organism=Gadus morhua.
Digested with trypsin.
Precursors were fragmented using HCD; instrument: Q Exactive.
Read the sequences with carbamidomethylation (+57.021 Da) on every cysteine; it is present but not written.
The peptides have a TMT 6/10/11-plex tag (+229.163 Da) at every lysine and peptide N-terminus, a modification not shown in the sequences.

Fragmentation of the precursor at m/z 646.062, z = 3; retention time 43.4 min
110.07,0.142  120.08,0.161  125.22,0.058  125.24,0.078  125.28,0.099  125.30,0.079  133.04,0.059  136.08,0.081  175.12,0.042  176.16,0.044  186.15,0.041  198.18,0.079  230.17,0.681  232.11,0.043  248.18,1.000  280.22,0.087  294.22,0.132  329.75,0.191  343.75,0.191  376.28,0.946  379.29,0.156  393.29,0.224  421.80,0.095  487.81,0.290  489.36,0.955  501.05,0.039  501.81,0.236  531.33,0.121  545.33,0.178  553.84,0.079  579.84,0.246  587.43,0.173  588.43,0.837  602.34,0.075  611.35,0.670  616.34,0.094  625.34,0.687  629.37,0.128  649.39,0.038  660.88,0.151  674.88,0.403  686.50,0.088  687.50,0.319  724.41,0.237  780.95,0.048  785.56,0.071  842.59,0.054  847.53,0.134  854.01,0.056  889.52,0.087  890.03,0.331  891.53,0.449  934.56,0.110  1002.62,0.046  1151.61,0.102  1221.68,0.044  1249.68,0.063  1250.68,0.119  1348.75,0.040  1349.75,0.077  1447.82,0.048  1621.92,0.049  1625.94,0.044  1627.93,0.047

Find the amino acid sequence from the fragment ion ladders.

The precursor sits at m/z 646.062 with charge 3+, so the neutral mass is 1935.164 Da.

Series: y; read from: C-terminus; start: water plus a proton (19.018):
y1 376.28: +357.26 = K(+229.16)
y2 489.36: +113.08 = L/I
y3 588.43: +99.07 = V
y4 687.50: +99.07 = V
y5 847.53: +160.03 = C(+57.02)
y6 934.56: +87.03 = S
y8 1151.61: +217.05 = possibly C(+57.02) + G
y9 1250.68: +99.07 = V
y10 1349.75: +99.07 = V
Subtracting the last y ion from MH+: 586.42 = K(+229.16) with the terminal +229.16

With a proton (1.007) as the starting point, the b ladder from the N-terminus reads:
b1 587.43: +586.42 = K(+229.16) with the terminal +229.16
b2 686.50: +99.07 = V
b3 785.56: +99.06 = V
b4 842.59: +57.03 = G
b5 1002.62: +160.03 = C(+57.02)
b7 1249.68: +247.06 = possibly C(+57.02) + S
b8 1348.75: +99.07 = V
b9 1447.82: +99.07 = V
Last b ion to whole peptide (MH+, less water): 470.34 = possibly K(+229.16) + L/I

Peptide matched to the spectrum: KVVGCSCVVIK, computed mass 1935.162 Da. The ladders do not distinguish L from I.

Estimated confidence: 99%
Matched peaks:
  133.04 immonium C(cam)
  230.17 whole tag
  294.22 b1^2
  343.75 b2^2
  376.28 y1
  393.29 b3^2
  421.80 b4^2
  489.36 y2
  501.81 b5^2
  545.33 b6^2
  587.43 b1
  588.43 y3
  616.34 b7-H2O^2
  625.34 b7^2
  674.88 b8^2
  686.50 b2
  687.50 y4
  724.41 b9^2
  780.95 b10^2
  785.56 b3
  842.59 b4
  847.53 y5
  934.56 y6
  1002.62 b5
  1151.61 y8
  1221.68 a7
  1249.68 b7
  1250.68 y9
  1348.75 b8
  1349.75 y10
  1447.82 b9